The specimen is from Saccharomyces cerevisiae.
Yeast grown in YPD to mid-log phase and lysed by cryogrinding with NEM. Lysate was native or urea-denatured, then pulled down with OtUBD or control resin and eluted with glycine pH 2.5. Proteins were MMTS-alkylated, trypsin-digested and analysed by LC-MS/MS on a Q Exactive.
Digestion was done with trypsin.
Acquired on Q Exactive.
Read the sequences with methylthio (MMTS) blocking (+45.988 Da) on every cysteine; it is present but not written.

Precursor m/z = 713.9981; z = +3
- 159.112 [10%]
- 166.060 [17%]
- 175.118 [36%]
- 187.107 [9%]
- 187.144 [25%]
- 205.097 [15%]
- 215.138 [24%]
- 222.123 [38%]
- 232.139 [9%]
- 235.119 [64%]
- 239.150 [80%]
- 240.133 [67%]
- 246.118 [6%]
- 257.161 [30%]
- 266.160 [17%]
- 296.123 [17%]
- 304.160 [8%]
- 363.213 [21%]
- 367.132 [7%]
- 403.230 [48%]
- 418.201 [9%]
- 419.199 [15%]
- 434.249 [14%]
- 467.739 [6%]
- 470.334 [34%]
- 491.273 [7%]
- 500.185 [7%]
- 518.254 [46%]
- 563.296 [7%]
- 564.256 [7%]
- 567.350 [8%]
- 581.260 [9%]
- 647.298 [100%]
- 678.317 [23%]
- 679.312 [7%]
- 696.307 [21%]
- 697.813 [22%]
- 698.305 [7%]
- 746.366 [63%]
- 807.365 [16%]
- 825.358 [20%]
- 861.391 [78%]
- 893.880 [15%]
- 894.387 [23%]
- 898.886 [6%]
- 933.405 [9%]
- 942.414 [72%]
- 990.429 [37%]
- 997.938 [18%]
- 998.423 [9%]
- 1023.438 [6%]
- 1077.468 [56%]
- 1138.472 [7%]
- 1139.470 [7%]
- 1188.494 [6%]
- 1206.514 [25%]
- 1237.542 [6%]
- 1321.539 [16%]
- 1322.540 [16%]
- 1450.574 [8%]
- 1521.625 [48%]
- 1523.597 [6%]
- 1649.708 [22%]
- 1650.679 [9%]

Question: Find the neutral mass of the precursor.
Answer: 2138.972 Da [(m/z − 1.00728) × 3].

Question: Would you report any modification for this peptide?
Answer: No modifications to list.

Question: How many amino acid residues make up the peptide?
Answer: Residue count: 18.

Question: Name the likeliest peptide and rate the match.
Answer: KQPHKAEDESEDVEDVER
Match probability: 99%

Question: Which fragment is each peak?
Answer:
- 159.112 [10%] [?]
- 166.060 [17%] [?]
- 175.118 [36%] [y1]
- 187.107 [9%] [?]
- 187.144 [25%] [?]
- 205.097 [15%] [?]
- 215.138 [24%] [?]
- 222.123 [38%] [?]
- 232.139 [9%] [?]
- 235.119 [64%] [PH internal]
- 239.150 [80%] [b2-H2O]
- 240.133 [67%] [b2-NH3]
- 246.118 [6%] [?]
- 257.161 [30%] [b2]
- 266.160 [17%] [HK internal]
- 296.123 [17%] [?]
- 304.160 [8%] [y2]
- 363.213 [21%] [PHK internal]
- 367.132 [7%] [?]
- 403.230 [48%] [y3]
- 418.201 [9%] [?]
- 419.199 [15%] [?]
- 434.249 [14%] [PHKA internal]
- 467.739 [6%] [b8(2+)]
- 470.334 [34%] [?]
- 491.273 [7%] [b4]
- 500.185 [7%] [?]
- 518.254 [46%] [y4]
- 563.296 [7%] [PHKAE internal]
- 564.256 [7%] [?]
- 567.350 [8%] [?]
- 581.260 [9%] [?]
- 647.298 [100%] [y5]
- 678.317 [23%] [PHKAED internal]
- 679.312 [7%] [?]
- 696.307 [21%] [?]
- 697.813 [22%] [b12(2+)]
- 698.305 [7%] [?]
- 746.366 [63%] [y6]
- 807.365 [16%] [?]
- 825.358 [20%] [y14(2+)]
- 861.391 [78%] [y7]
- 893.880 [15%] [y15(2+)]
- 894.387 [23%] [y15(2+)+i]
- 898.886 [6%] [?]
- 933.405 [9%] [y16-H2O(2+)]
- 942.414 [72%] [y16(2+)]
- 990.429 [37%] [y8]
- 997.938 [18%] [y17-NH3(2+)]
- 998.423 [9%] [?]
- 1023.438 [6%] [?]
- 1077.468 [56%] [y9]
- 1138.472 [7%] [?]
- 1139.470 [7%] [?]
- 1188.494 [6%] [y10-H2O]
- 1206.514 [25%] [y10]
- 1237.542 [6%] [?]
- 1321.539 [16%] [y11]
- 1322.540 [16%] [y11+i]
- 1450.574 [8%] [y12]
- 1521.625 [48%] [y13]
- 1523.597 [6%] [?]
- 1649.708 [22%] [y14]
- 1650.679 [9%] [?]

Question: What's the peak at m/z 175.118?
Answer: The peak at m/z 175.118 comes from y1, that is, the last residue (R), charge 1+.